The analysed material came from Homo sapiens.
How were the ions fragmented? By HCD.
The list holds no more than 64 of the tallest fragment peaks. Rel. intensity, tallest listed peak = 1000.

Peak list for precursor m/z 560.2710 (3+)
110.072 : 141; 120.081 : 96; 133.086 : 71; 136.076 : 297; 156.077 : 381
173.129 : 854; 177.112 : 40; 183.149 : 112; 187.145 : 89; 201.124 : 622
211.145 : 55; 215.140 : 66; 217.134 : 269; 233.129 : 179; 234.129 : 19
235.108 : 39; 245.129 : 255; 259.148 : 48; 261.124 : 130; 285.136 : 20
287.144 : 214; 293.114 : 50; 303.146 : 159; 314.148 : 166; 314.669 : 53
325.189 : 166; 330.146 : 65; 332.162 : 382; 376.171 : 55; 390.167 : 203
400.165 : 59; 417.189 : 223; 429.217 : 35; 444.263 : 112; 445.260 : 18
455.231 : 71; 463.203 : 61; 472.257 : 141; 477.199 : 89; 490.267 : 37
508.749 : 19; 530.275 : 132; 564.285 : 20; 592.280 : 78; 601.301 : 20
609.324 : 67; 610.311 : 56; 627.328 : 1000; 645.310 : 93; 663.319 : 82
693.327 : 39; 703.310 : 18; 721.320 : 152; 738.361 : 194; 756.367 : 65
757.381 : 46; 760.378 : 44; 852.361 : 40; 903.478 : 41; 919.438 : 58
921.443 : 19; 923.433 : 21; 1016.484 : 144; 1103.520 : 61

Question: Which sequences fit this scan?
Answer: SLMPFSPYEPLNFH
Posterior probability: 0.99

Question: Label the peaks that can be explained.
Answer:
H immonium 110.072
F immonium 120.081
Y immonium 136.076
y(1) 156.077
a(2) 173.129
internal PL-CO 183.149
b(2) 201.124
internal PL 211.145
internal PF-CO 217.134
internal PY-CO 233.129
internal FS 235.108
internal PF 245.129
internal PY 261.124
y(2)-H2O 285.136
internal YE 293.114
y(2) 303.146
internal PLN 325.189
b(3) 332.162
internal MPF 376.171
internal PYE 390.167
y(3)-NH3 400.165
y(3) 417.189
b(4) 429.217
internal MPFS 463.203
internal PLNF 472.257
internal SPYE 477.199
y(8)++ 508.749
y(4) 530.275
internal PFSPY 592.280
y(5) 627.328
b(6)-H2O 645.310
b(6) 663.319
internal PFSPYE 721.320
y(6)-H2O 738.361
y(6) 756.367
b(7) 760.378
y(7) 919.438
b(8) 923.433
y(8) 1016.484
y(9) 1103.520

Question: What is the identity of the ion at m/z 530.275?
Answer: m/z 530.275 corresponds to y(4), i.e. the last 4 residues (LNFH), charge 1+.

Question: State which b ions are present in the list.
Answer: b2, b3, b4, b6, b7 and b8.